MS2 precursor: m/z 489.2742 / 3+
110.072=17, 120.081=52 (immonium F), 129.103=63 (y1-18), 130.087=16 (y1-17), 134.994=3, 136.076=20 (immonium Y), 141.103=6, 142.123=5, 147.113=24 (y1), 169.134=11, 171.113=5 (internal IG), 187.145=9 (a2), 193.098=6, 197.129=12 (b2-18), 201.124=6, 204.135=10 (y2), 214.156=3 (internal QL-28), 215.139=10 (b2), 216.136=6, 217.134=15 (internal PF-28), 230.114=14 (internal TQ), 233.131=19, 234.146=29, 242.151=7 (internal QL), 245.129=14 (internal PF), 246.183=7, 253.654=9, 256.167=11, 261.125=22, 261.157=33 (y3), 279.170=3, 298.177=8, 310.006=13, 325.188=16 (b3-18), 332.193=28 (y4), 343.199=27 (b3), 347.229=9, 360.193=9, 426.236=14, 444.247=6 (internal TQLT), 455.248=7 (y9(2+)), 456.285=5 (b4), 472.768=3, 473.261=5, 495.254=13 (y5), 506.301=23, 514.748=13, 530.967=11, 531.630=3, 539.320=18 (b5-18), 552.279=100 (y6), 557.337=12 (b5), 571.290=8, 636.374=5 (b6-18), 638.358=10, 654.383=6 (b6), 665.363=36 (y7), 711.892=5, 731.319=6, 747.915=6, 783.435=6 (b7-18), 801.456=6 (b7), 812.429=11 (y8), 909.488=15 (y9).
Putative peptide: ITQLTPFIGYAGGK
Probability correct: 0.99
PTMs: none; Calculated monoisotopic mass: 1464.7977 Da; Mass error: +2.1 ppm; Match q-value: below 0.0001; From protein: Long-chain fatty acid transport protein 2 (Slc27a2, O35488); Protein positions: 429-442; Observed mass: 1464.801 Da; Order not shown by the fragments: I1-T2

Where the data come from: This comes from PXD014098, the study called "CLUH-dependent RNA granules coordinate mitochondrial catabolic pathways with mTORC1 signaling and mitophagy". Sample species: Mus musculus. Experimental condition: material: primary hepatocytes; genotype: liver-specific Cluh knockout. The digest was prepared with trypsin. Recorded with HCD fragmentation (instrument: Q Exactive).